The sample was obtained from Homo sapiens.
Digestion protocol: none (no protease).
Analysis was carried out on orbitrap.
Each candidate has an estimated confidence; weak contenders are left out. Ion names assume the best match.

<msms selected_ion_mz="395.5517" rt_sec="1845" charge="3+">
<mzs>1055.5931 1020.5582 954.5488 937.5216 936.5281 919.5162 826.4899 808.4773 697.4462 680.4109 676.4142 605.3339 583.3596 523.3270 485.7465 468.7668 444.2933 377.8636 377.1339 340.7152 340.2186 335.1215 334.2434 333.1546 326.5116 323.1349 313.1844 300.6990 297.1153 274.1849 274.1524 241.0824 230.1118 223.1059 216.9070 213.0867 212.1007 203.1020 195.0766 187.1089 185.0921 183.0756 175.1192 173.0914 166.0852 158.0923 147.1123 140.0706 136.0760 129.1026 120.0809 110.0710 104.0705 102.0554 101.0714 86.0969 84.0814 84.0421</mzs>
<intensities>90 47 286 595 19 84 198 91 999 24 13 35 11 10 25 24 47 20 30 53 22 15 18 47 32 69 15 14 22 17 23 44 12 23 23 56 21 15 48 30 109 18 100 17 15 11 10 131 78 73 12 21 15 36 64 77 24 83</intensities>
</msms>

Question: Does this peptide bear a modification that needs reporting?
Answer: No, none.

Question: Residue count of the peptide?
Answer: It has 10 residues.

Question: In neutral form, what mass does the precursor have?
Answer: 1183.633 Da, obtained as 3 × (m/z − 1.00728).

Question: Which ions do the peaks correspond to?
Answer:
y1+	175.1192
y2+	274.1849
y4+	444.2933
y5++	300.6990
y6+	697.4462
y7+	826.4899
y8+	954.5488
y9+	1055.5931
y1-NH3+	158.0923
y6-NH3++	340.7152
y7-H2O+	808.4773
y8-NH3+	937.5216
b2-H2O+	213.0867
a1+	102.0554
a2+	203.1020
internal TQ-H2O	212.1007
internal TQ	230.1118
imm. L/I	86.0969
imm. Q	101.0714

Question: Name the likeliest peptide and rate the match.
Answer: ETQEPRGLVR (prob. 99%)